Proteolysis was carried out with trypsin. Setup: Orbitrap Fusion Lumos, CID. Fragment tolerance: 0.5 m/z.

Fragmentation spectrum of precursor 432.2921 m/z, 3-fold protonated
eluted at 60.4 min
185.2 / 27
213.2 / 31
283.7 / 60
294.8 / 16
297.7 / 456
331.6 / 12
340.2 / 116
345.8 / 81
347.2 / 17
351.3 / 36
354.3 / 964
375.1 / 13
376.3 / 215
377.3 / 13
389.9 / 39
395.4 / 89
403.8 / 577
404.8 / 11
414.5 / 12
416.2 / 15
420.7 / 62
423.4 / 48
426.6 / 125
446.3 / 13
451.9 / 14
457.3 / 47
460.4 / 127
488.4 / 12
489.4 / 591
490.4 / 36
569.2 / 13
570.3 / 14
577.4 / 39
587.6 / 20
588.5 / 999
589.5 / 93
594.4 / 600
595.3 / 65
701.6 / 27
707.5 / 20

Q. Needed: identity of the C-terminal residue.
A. Lysine, written K.

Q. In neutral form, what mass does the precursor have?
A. 1293.854 Da, i.e. (m/z − 1.00728) × 3.

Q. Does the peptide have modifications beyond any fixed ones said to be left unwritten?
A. Yes, it bears a TMT 6/10/11-plex tag on the N-terminus and a TMT 6/10/11-plex tag on K7.

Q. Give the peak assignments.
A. y1 at 376.3; y2 at 489.4; y3 at 588.5; y4 at 701.6; y4²⁺ at 351.3; b2 at 457.3; b3 at 594.4; b3²⁺ at 297.7; b4 at 707.5; b4²⁺ at 354.3; b5²⁺ at 403.8; b6²⁺ at 460.4; b3-NH3 at 577.4; p-H2O³⁺ at 426.6; y1 M+1 at 377.3; y2 M+1 at 490.4; y3 M+1 at 589.5; b3 M+1 at 595.3

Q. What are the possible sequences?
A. {"(tmt)-INHIVLK(tmt)": 0.99}

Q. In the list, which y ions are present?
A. y1, y2, y3 and y4.

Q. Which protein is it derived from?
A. E3 ubiquitin-protein ligase MYCBP2 (MYCBP2, O75592), residues 4482 to 4488.

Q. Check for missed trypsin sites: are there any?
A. None present.

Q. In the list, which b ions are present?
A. b2, b3, b4, b5 and b6.